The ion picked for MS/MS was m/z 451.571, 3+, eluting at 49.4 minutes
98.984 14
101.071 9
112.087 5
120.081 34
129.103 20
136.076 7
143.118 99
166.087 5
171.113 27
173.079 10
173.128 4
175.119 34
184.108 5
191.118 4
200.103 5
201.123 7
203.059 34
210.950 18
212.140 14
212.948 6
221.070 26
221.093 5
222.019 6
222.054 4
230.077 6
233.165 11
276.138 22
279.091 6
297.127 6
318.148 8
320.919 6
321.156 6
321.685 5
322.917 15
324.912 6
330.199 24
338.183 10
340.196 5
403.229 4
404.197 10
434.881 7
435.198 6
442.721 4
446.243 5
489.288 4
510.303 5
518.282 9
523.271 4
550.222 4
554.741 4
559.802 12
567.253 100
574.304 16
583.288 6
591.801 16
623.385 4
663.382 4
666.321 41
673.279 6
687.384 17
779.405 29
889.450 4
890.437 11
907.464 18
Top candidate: AVM[Oxidation]KQLVDNYR
Reliability: 0.99
Calculated mass: 1351.6918 Da
Share of listed intensity explained: 61%
Backbone bonds with an ion: 8 of 10
Residues whose order the peaks leave open: A1-V2, D8-N9
Assignments: 101.071 is immonium Q | 112.087 is immonium R-NH3 | 136.076 is immonium Y | 143.118 is a2 | 171.113 is b2 | 175.119 is y1 | 230.077 is internal-DN | 276.138 is internal-M[Oxidation]K | 318.148 is b3 | 321.156 is y2-NH3 | 338.183 is y2 | 404.197 is internal-M[Oxidation]KQ | 435.198 is y3-NH3 | 446.243 is b4 | 510.303 is b5-CH4SO | 518.282 is y8 2+ | 550.222 is y4-NH3 | 559.802 is y9-CH4SO 2+ | 567.253 is y4 | 574.304 is b5 | 583.288 is y9-NH3 2+ | 591.801 is y9 2+ | 623.385 is b6-CH4SO | 666.321 is y5 | 687.384 is b6 | 779.405 is y6 | 889.450 is y7-H2O | 890.437 is y7-NH3 | 907.464 is y7

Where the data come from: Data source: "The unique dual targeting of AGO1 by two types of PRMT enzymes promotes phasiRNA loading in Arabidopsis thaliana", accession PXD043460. The sample comes from Arabidopsis thaliana. Sample conditions: extract: in-gel trypsin digest. Cleaved with trypsin. Instrument of acquisition: Q Exactive.